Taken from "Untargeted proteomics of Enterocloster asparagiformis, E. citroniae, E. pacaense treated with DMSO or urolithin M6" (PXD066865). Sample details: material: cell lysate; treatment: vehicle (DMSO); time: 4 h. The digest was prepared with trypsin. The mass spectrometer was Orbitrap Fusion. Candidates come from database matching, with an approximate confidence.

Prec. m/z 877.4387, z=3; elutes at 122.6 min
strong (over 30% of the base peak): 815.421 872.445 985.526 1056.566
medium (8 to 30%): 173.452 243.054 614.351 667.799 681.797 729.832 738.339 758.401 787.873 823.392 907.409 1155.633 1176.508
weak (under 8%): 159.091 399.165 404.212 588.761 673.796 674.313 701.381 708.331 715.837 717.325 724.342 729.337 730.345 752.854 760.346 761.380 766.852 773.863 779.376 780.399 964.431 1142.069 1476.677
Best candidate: GAEAM[Oxidation]RQFGPDWIVAIGGGSPIDAAK
Reliability: 99%
Calculated monoisotopic mass: 2629.2959 Da; Explained intensity: 79%; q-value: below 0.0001; Taxon: [Clostridium] asparagiforme; Precursor neutral mass: 2629.294 Da
Ion assignments: 404.212 = y4, 614.351 = y6 +PI, 701.381 = y7 +S, 758.401 = y8 +G, 815.421 = y9 +G, 872.445 = y10 +G, 985.526 = y11 +I, 1056.566 = y12 +A, 1155.633 = y13 +V, 760.346 = b7, 907.409 = b8 +F, 964.431 = b9 +G, 1176.508 = b11 +PD, 588.761 = b11^2, 681.797 = b12^2 +W, 738.339 = b13^2 +I, 787.873 = b14^2 +V, 823.392 = b15^2 +A, 729.337 = b13-18^2, 729.832 = b13-17^2, 399.165 = PDW internal, 159.091 = imm(W)